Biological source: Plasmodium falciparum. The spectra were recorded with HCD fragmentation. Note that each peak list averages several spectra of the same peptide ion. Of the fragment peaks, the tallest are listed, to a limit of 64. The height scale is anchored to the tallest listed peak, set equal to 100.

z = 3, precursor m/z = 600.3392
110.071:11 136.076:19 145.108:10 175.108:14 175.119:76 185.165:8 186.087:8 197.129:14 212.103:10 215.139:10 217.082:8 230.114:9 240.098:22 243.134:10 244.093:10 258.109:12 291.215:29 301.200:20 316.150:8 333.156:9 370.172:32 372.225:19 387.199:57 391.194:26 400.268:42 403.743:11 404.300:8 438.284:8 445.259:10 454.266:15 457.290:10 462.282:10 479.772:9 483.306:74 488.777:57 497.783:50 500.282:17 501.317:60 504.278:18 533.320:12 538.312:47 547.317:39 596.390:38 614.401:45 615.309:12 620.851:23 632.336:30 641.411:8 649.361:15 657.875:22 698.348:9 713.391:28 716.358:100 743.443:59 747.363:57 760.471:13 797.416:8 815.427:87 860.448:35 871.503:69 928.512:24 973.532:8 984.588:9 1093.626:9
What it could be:
  [iTRAQ4plex]-GVVTIEQIVDTLPDR: 0.99
PTMs: an iTRAQ 4-plex tag on the N-terminus | Calculated mass: 1797.9958 Da | Bond coverage: 11 of 14 | Order not fixed by the main ion series: G1-V2, D10-T11, P13-D14
Fragment assignments: whole tag = 145.108, y(1) = 175.119, internal TI-H2O = 197.129, internal TI = 215.139, internal DT = 217.082, internal EQ-CO = 230.114, internal EQ-H2O = 240.098, internal IE = 243.134, internal EQ = 258.109, b(2) = 301.200, internal VDT = 316.150, y(3)-NH3 = 370.172, y(3) = 387.199, b(3) = 400.268, b(4)-H2O = 483.306, y(4) = 500.282, b(4) = 501.317, b(5)-H2O = 596.390, b(5) = 614.401, y(6)-H2O = 698.348, y(6) = 716.358, b(6) = 743.443, y(7)-H2O = 797.416, y(7) = 815.427, b(7) = 871.503, y(8) = 928.512, b(8) = 984.588